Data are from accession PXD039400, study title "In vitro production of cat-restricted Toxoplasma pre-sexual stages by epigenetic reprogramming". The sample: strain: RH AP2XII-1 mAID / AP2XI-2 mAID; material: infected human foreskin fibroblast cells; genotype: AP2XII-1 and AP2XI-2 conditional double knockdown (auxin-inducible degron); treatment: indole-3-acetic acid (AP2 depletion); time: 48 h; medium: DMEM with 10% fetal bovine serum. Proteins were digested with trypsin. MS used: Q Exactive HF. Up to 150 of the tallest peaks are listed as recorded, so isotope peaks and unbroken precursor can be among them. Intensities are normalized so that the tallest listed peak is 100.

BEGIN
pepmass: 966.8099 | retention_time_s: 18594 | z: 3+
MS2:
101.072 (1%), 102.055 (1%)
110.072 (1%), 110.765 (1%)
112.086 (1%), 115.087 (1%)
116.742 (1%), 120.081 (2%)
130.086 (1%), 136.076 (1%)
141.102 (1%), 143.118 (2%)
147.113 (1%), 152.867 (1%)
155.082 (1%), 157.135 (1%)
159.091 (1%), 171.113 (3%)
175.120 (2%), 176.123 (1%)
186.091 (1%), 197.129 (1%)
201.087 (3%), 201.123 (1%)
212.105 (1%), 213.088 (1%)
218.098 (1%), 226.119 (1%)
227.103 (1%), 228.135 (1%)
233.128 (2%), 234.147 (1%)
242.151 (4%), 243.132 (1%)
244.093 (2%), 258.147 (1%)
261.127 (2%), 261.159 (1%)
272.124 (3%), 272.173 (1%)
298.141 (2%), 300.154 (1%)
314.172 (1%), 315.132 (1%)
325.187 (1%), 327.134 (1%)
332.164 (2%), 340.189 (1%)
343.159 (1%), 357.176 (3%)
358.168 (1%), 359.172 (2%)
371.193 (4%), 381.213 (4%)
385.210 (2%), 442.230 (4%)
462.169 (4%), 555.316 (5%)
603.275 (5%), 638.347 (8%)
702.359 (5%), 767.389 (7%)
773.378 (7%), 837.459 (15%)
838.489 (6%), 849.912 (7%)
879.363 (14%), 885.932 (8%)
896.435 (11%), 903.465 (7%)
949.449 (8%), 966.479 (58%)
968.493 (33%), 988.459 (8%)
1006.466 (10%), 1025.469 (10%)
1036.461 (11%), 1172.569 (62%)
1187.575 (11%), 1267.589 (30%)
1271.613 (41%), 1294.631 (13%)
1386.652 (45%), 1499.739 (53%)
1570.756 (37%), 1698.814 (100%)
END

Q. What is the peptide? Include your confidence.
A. AVAEALM(ox)ANELAGAALDVFEEEKEFSK, probability 99%

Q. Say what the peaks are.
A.
147.113	y1
234.147	y2
381.213	y3
638.347	y5
767.389	y6
896.435	y7
1025.469	y8
1172.569	y9
1271.613	y10
1386.652	y11
1499.739	y12
1570.756	y13
1698.814	y15
849.912	y15 2+
171.113	b2
242.151	b3
371.193	b4
442.230	b5
555.316	b6
702.359	b7
773.378	b8
130.086	y1-NH3
143.118	a2
201.087	internal-AE
243.132	internal-EL
244.093	internal-NE
258.147	internal-EK
261.127	internal-LM(ox)
272.124	internal-AEA
300.154	internal-VAE
314.172	internal-EAL
315.132	internal-ANE
332.164	internal-ALM(ox)
357.176	internal-NEL
385.210	internal-AEAL
102.055	E immonium
120.081	F immonium

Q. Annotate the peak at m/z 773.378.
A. The annotation at m/z 773.378 is b8, which stands for the first 8 residues (AVAEALMA), charge 1+.